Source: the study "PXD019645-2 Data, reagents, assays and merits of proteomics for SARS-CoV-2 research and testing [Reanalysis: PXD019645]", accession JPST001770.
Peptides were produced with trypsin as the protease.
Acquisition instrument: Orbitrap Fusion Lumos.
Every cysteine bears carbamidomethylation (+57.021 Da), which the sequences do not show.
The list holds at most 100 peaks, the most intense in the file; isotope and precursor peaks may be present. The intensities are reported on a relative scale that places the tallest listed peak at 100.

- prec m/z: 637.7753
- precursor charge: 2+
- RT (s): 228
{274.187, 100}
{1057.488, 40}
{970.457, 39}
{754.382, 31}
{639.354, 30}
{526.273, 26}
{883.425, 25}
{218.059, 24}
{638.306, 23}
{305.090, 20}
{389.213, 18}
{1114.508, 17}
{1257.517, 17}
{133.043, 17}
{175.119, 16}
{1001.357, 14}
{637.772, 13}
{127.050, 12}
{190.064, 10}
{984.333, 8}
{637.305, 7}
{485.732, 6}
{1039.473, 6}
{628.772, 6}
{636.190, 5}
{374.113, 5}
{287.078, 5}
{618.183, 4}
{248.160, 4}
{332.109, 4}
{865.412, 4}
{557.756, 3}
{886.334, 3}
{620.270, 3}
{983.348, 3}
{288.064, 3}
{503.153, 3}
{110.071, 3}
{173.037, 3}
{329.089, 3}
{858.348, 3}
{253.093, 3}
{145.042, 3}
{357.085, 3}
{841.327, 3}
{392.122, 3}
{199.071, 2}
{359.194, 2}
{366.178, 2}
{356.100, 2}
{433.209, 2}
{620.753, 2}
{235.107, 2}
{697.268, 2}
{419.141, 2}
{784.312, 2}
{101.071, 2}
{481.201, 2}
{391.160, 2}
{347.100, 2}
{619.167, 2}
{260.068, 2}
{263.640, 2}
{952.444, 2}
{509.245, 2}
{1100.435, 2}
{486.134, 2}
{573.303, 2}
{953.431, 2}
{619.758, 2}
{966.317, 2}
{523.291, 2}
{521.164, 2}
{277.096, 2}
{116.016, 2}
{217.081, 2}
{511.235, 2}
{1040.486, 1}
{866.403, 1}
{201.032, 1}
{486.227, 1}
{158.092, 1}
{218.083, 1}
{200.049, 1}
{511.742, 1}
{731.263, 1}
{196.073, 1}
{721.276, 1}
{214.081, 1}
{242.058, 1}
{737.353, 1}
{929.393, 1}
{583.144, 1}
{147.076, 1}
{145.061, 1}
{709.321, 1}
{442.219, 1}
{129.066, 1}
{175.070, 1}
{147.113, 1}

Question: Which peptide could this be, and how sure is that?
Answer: CGSSEDLHDVR [firm, 99%]

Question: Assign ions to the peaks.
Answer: immonium H = 110.071; internal-GS-H2O = 127.050; a(1) = 133.043; internal-GS = 145.061; internal-SS-CO = 147.076; y(1)-NH3 = 158.092; internal-SS = 175.070; y(1) = 175.119; a(2) = 190.064; internal-SE-H2O = 199.071; b(2)-H2O = 200.049; internal-SE = 217.081; b(2) = 218.059; internal-HD = 253.093; y(2) = 274.187; a(3) = 277.096; b(3)-H2O = 287.078; b(3) = 305.090; internal-SED = 332.109; internal-DLH = 366.178; b(4)-H2O = 374.113; y(3) = 389.213; b(4) = 392.122; internal-SSED = 419.141; y(7)-H2O++ = 433.209; y(7)++ = 442.219; internal-DLHD = 481.201; y(8)++ = 485.732; b(5)-H2O = 503.153; y(4)-NH3 = 509.245; b(5) = 521.164; y(4) = 526.273; y(10)++ = 557.756; b(6)-H2O = 618.183; parent-H2O++ = 628.772; parent++ = 637.772; b(7)-H2O = 731.263; y(6)-NH3 = 737.353; y(6) = 754.382; y(7)-H2O = 865.412; y(7)-NH3 = 866.403; y(7) = 883.425; b(8) = 886.334; y(8)-H2O = 952.444; y(8)-NH3 = 953.431; y(8) = 970.457; b(9)-H2O = 983.348; b(9) = 1001.357; y(9)-H2O = 1039.473; y(9) = 1057.488; b(10) = 1100.435; y(10) = 1114.508

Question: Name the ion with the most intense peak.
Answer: m/z 274.187 is labelled y(2), which refers to the last 2 residues (VR), charge 1+.

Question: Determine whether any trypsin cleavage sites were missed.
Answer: None present.